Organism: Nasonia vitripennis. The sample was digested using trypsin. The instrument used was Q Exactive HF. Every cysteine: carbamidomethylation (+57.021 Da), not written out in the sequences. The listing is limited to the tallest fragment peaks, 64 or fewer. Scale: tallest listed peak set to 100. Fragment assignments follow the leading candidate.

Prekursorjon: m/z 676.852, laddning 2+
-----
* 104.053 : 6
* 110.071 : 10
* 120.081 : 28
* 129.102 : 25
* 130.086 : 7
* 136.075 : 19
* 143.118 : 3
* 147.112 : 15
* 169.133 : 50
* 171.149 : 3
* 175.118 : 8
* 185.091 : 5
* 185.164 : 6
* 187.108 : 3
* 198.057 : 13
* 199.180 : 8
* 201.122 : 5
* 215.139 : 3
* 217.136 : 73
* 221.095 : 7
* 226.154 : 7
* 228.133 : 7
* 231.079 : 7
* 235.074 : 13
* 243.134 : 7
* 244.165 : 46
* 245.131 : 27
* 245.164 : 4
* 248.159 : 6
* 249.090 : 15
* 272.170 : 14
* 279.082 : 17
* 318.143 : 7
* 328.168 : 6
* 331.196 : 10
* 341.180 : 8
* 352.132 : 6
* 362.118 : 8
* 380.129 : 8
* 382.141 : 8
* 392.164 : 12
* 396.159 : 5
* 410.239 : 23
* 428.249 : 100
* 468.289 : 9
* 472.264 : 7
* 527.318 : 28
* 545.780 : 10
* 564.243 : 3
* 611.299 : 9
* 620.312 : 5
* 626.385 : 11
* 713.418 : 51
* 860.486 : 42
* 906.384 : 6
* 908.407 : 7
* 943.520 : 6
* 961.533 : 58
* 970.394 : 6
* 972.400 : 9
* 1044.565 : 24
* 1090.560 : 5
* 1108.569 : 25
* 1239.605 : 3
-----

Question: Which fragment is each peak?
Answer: 104.05 (immonium M) | 120.08 (immonium F) | 129.10 (y1-H2O+) | 130.09 (y1-NH3+) | 147.11 (y1+) | 185.09 (internal PS) | 187.11 (internal SV) | 217.14 (a2+) | 221.10 (internal M(+15.99)T-CO) | 226.15 (y2-H2O+) | 231.08 (internal M(+15.99)T-H2O) | 244.17 (y2+) | 245.13 (b2+) | 249.09 (internal M(+15.99)T) | 279.08 (internal MM(+15.99)) | 328.17 (b3-CH4SO+) | 331.20 (y3+) | 362.12 (internal MM(+15.99)T-H2O) | 380.13 (internal MM(+15.99)T) | 392.16 (b3+) | 396.16 (internal M(+15.99)TF) | 410.24 (y4-H2O+) | 428.25 (y4+) | 472.26 (y9-H2O++) | 527.32 (y5+) | 545.78 (y10-H2O++) | 611.30 (y11-H2O++) | 620.31 (y11++) | 626.39 (y6+) | 713.42 (y7+) | 860.49 (y8+) | 943.52 (y9-H2O+) | 961.53 (y9+) | 1044.57 (y10-CH4SO+) | 1090.56 (y10-H2O+) | 1108.57 (y10+) | 1239.61 (y11+)

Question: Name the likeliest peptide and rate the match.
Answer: IMM(+15.99)TFSVVPSPK, 0.99

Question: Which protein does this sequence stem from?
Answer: Tubulin beta chain (100114292, A0A7M7G7H9), residues 163 to 174.

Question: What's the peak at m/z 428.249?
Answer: m/z 428.249 is labelled y4+, which refers to the last 4 residues (PSPK), charge 1+.

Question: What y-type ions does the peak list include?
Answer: y1, y2, y3, y4, y5, y6, y7, y8, y9, y10 and y11.

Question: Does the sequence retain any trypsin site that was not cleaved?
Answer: There are none.